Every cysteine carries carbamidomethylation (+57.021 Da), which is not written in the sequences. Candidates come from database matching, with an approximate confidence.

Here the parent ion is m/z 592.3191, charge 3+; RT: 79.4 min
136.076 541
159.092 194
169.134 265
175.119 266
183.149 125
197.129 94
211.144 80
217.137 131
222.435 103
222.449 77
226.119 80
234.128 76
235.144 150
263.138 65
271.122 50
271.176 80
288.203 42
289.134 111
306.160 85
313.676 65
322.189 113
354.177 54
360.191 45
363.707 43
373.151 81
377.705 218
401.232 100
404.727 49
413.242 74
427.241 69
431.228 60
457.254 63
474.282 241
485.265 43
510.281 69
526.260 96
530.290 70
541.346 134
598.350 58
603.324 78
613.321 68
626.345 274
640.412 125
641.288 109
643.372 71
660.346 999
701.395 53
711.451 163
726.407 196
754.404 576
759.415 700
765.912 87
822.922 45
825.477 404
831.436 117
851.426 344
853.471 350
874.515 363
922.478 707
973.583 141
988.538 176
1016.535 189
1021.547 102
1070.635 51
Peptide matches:
1. IMRPQQVYVGEWLR | 0.99
Modified residues: none | Theoretical neutral mass: 1773.9348 Da | Cleavages seen: 12 of 13 | Protein: Citrate synthase (KK1_030676, A0A151RYN3) | Protein positions: 461-474 | Taxon: Cajanus cajan | Observed mass: 1773.935 Da | Order not shown by the fragments: P4-Q5
Fragment assignments: y5 660.346; y7 922.478; y6 759.415; b6 754.404; imm(Y) 136.076; a7 825.477; b7 853.471; b5 626.345; y1 175.119; y3 474.282; b6²⁺ 377.705; a6 726.407; imm(W) 159.092; b8 1016.535; a8 988.538; int. VY-CO 235.144; a2 217.137; y13²⁺ 831.436; y8 1021.547; b3 401.232; y12²⁺ 765.912; int. GEW 373.151; y2-NH3 271.176; int. PQ 226.119; y4 603.324; int. RPQQ 510.281; b7²⁺ 427.241; b5²⁺ 313.676; int. VY 263.138; y3-NH3 457.254; a5 598.350; int. PQQ 354.177; y13-NH3²⁺ 822.922; y2 288.203
Probably co-isolated: IPVYAVGPLVR (2+), giving b2 211.144; y5 541.346; y6 640.412; y7 711.451; y8 874.515; y9 973.583; y10 1070.635

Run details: The sample was prepared from Cajanus cajan. Recorded for this sample: material: leaf. Protease: trypsin. Measured on Q Exactive HF.